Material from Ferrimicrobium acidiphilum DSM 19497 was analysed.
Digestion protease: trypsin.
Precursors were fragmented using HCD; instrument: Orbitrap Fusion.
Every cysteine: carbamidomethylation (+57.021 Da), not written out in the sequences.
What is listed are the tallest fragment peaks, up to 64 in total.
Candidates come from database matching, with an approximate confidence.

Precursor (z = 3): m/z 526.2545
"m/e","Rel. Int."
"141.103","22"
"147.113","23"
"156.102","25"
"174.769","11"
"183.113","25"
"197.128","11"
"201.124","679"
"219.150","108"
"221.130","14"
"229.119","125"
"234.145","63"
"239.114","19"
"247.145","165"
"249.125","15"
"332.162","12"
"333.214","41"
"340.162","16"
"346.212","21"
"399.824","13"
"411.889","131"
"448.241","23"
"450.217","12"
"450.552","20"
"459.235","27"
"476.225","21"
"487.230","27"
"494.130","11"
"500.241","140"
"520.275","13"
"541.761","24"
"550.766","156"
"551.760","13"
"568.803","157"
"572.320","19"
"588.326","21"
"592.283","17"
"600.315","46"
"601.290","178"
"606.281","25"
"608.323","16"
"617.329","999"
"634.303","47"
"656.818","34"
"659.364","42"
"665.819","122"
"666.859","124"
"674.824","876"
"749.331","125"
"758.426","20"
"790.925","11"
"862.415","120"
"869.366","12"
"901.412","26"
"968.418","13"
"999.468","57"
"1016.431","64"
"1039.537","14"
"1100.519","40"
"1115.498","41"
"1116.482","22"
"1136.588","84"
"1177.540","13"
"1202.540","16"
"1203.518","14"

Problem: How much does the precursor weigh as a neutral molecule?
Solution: 1575.742 Da, which is the difference m/z − 1.00728 multiplied by 3.

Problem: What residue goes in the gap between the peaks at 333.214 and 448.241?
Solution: Spacing 115.027 -> aspartate (D), residue mass 115.027.

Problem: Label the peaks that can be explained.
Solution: 147.113 -> y1, 201.124 -> a2, 221.130 -> internal-FT-28, 229.119 -> b2, 234.145 -> y2, 239.114 -> internal-TH, 249.125 -> internal-FT, 333.214 -> y3, 340.162 -> internal-TTH, 448.241 -> y4, 450.217 -> y12(3+), 450.552 -> y12(3+) 13C, 487.230 -> internal-FTTH, 500.241 -> y9(2+), 541.761 -> y10-18(2+), 550.766 -> y10(2+), 592.283 -> y11-18(2+), 601.290 -> y11(2+), 634.303 -> y6, 665.819 -> y12-18(2+), 674.824 -> y12(2+), 749.331 -> y7, 862.415 -> y8, 999.468 -> y9, 1100.519 -> y10

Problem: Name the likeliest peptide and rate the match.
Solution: DIFTTHLDGQ(deam)DVSK, probability 95%